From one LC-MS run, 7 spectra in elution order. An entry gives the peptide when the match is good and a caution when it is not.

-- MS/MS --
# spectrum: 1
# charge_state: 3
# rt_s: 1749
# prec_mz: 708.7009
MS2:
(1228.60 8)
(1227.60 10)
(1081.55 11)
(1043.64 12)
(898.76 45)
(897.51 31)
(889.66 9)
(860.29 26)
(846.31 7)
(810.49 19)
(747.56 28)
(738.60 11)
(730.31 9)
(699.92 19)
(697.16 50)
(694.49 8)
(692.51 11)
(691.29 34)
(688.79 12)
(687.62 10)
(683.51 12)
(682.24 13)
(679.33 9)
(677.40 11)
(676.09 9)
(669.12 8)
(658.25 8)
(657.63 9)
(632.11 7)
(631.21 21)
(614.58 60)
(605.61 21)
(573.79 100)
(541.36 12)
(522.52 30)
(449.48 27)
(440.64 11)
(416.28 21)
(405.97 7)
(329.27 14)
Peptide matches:
* [TMT6plex]-PANK[Acetyl]QSPSPSEVSQSPGR (high)
PTMs: a TMT 6/10/11-plex tag on the N-terminus and acetylation on K4 | Matched intensity: 54% | Backbone bonds with an ion: 8 of 17 | Protein match: Peregrin (BRPF1, P55201) | Measured neutral mass: 2123.081 Da | Order not shown by the fragments: P1-K4, P7-S8, P9-E11, S13-Q14, P16-R18
Fragment ions:
y3	329.27
y4	416.28
y6	631.21
y7	730.31
y10	1043.64
y10^2	522.52
y12	1227.60
y12^2	614.58
y13^2	658.25
b4	682.24
b5	810.49
b5^2	405.97
b6	897.51
b6^2	449.48
b8	1081.55
b8^2	541.36
b12^2	747.56
b15^2	898.76
b11-H2O^2	688.79
b12-H2O^2	738.60
b15-H2O^2	889.66
y6+i	632.11
y12+i	1228.60

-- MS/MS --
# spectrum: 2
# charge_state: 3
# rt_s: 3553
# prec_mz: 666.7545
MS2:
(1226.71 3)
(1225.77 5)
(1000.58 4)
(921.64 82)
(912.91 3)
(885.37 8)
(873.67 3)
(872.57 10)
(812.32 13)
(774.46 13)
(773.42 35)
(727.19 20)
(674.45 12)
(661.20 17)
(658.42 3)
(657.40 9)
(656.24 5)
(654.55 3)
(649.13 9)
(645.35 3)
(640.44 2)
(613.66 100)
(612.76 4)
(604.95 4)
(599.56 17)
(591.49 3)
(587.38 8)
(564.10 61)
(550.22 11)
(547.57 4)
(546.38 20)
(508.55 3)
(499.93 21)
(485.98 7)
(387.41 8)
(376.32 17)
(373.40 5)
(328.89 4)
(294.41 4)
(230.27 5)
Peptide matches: none found
Measured neutral mass: 1997.242 Da

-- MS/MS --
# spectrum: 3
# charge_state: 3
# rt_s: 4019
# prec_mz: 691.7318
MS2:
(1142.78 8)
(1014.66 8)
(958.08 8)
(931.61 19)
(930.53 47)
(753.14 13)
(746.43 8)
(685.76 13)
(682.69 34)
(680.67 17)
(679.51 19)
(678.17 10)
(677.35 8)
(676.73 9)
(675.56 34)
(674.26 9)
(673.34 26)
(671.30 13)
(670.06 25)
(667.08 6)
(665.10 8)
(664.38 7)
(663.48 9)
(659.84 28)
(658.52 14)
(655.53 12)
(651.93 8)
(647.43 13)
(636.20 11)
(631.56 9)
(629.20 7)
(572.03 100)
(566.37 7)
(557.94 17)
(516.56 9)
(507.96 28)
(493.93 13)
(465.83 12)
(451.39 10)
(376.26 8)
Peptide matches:
* [TMT6plex]-RTLK[Acetyl]MIQPSASGSLVGR picked at isotope +1 (low)
Measured neutral mass: 2072.174 Da (M+1 peak)
Fragment ions:
y7	675.56
y8	746.43
y10	930.53
y10^2	465.83
y13^2	651.93
b5^2	451.39
b6	1014.66
b6^2	507.96
b7	1142.78
b7^2	572.03
precursor-H2O^3	685.76
y7+i	676.73
y10+i	931.61

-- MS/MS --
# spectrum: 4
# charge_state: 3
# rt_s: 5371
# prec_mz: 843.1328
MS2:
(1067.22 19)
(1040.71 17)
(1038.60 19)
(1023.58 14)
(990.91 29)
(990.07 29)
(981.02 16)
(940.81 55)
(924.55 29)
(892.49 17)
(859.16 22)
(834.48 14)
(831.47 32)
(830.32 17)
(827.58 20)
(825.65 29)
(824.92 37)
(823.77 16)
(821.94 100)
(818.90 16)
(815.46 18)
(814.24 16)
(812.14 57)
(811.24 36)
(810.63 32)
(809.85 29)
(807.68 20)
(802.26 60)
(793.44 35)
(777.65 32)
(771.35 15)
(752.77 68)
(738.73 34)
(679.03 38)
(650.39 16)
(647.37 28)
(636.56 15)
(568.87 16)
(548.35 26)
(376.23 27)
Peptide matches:
* [TMT6plex]-DK[Acetyl]VAGHSLGYGFVNYVTAK[TMT6plex] picked at isotope +1 (very high)
PTMs: a TMT 6/10/11-plex tag on the N-terminus, acetylation on K2 and a TMT 6/10/11-plex tag on K19 | Matched intensity: 49% | Backbone bonds with an ion: 11 of 18 | Protein match: ELAV-like protein 1 (ELAVL1, Q15717) | Measured neutral mass: 2526.377 Da (M+1 peak) | Order not shown by the fragments: D1-H6, S7-G9
Fragment ions:
y1	376.23
y3	548.35
y4	647.37
y5	810.63
y6	924.55
y7	1023.58
y13^2	824.92
b9^2	568.87
b10^2	650.39
b11^2	679.03
b12^2	752.77
b13^2	802.26
b14^2	859.16
b15^2	940.81
b16^2	990.07
b17^2	1040.71
y13-H2O^2	815.46
b16-H2O^2	981.02
b18-H2O^2	1067.22

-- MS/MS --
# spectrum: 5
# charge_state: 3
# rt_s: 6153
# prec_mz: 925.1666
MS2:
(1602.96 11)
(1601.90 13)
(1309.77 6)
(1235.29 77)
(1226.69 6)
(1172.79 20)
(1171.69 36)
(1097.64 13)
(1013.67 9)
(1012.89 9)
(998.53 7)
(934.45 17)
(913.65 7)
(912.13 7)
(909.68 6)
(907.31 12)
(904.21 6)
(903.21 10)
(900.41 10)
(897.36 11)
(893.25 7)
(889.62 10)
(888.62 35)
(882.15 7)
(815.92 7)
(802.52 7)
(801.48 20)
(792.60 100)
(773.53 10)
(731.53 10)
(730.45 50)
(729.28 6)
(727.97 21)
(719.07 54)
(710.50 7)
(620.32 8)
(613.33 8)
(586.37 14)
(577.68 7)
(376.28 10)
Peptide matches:
* [TMT6plex]-FQYC[Carbamidomethyl]VAVGAQTFPSVSAPSK[Acetyl]K[TMT6plex] picked at isotope +1 (high)
PTMs: a TMT 6/10/11-plex tag on the N-terminus, carbamidomethylation on C4, acetylation on K20 and a TMT 6/10/11-plex tag on K21 | Matched intensity: 67% | Backbone bonds with an ion: 10 of 20 | Protein match: Double-stranded RNA-specific adenosine deaminase (ADAR, P55265) | Measured neutral mass: 2772.478 Da (M+1 peak) | Order not shown by the fragments: F1-A6, G8-A9, P13-V15, P18-K20
Fragment ions:
y1	376.28
y4	730.45
y5	801.48
y6	888.62
y9	1171.69
y11^2	710.50
b6	998.53
b7	1097.64
b9^2	613.33
b11^2	727.97
b11-H2O^2	719.07
b12-H2O^2	792.60
b17-H2O^2	1012.89
y9^2 or y15-H2O^3	586.37
b15-H2O^2 or b15-NH3^2	934.45
b12 or y13-NH3	1601.90
y4+i	731.53
y5+i	802.52
y6+i	889.62
y9+i	1172.79

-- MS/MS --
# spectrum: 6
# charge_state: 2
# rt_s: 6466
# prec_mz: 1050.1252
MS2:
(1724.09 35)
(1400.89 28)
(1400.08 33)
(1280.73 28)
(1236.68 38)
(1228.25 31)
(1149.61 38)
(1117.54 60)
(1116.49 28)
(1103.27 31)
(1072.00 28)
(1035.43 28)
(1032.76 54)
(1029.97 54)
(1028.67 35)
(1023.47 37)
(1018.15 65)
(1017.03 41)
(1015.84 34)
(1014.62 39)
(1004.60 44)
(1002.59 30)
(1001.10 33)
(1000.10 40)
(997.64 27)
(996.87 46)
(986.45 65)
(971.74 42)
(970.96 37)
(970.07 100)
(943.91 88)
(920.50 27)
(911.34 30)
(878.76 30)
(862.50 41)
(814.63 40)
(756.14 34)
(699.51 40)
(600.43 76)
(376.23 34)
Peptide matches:
* [TMT6plex]-IGAEVYHNLK[Acetyl]NVIK[TMT6plex] picked at isotope +1 (very high)
PTMs: a TMT 6/10/11-plex tag on the N-terminus, acetylation on K10 and a TMT 6/10/11-plex tag on K14 | Matched intensity: 24% | Backbone bonds with an ion: 7 of 13 | Protein match: Alpha-enolase (ENO1, P06733) | Measured neutral mass: 2098.236 Da (M+1 peak) | Order not shown by the fragments: G2-A3, H7-N11, V12-I13
Fragment ions:
y1	376.23
y8	1236.68
y9	1400.08
y11^2	814.63
y13^2	878.76
b4	600.43
b5	699.51
b6	862.50
b11^2	756.14
y9+i	1400.89

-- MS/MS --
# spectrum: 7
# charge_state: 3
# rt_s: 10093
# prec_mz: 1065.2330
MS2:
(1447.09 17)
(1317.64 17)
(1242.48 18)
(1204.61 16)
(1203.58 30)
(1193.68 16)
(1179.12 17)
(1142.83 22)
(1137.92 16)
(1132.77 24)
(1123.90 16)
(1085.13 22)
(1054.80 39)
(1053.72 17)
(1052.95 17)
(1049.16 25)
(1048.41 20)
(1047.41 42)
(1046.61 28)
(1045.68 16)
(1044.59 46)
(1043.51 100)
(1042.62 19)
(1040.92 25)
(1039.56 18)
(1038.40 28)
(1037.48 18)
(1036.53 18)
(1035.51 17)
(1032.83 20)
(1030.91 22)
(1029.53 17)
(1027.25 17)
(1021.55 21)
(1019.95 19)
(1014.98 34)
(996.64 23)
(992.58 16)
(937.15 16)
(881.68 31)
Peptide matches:
* [TMT6plex]-AQQLWYAIIESQTETGTPYMLYK[TMT6plex] picked at isotope +1 (low)
* [TMT6plex]-IPVTDEEQTNVPYIYAIGDILEDK[TMT6plex] (very low)
The evidence is split between these peptides.
Measured neutral mass: 3192.677 Da (M+1 peak)
Fragment ions, assuming the first:
y6	1043.51
y22^2	1447.09
b8	1203.58
b13^2	881.68
b15^2	996.64
b14-H2O^2	937.15
y6+i	1044.59
b8+i	1204.61

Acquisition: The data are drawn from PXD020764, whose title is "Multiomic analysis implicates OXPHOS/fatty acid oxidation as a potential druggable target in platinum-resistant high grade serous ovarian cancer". Sample organism: Homo sapiens. Recorded for this sample: material: cells; health: high grade serous ovarian cancer; extract: acetyl-lysine peptide enrichment (acetylome); multiplexed conditions: cell line pairs (platinum-sensitive and resistant), carboplatin 8 h, 24 h or vehicle, plus bridge channel. Proteins were cut into peptides with trypsin. Instrument = Orbitrap Fusion; fragmentation = CID. MS2 resolution: low (0.5 m/z tolerance).